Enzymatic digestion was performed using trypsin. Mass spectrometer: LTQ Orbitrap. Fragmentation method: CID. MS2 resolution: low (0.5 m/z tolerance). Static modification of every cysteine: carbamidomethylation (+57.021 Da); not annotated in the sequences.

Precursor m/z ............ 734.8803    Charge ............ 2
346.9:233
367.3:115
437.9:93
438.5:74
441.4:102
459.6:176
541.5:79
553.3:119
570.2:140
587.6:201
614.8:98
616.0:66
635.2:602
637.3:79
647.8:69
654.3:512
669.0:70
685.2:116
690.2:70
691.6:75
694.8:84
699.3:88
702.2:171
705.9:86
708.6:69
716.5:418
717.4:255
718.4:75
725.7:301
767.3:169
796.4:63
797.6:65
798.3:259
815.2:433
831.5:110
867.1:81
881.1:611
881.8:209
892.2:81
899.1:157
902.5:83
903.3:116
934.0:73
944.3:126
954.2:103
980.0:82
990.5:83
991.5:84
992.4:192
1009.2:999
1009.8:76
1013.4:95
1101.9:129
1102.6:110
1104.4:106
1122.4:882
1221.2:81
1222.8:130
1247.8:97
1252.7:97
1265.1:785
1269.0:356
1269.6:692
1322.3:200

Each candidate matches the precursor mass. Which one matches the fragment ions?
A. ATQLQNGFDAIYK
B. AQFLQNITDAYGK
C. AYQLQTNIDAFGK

Choose B, AQFLQNITDAYGK. Ion matches (b and y): 2 for A, 17 for B and 3 for C.

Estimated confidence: 0.99
Fragment matches: y9 at 1009.2; y10 at 1122.4; y11 at 1269.6; y8 at 881.1; y11²⁺ at 635.2; y6 at 654.3; b7 at 815.2; p-H2O²⁺ at 725.7; b7-NH3 at 798.3; b3 at 346.9; b12 at 1322.3; b6 at 702.2; y7 at 767.3; b8-NH3 at 899.1; b5-H2O at 570.2; b6-NH3 at 685.2; y10-H2O at 1104.4; b9-H2O at 1013.4; y4 at 437.9; y12²⁺ at 699.3; y6-NH3 at 637.3; y12-H2O²⁺ at 690.2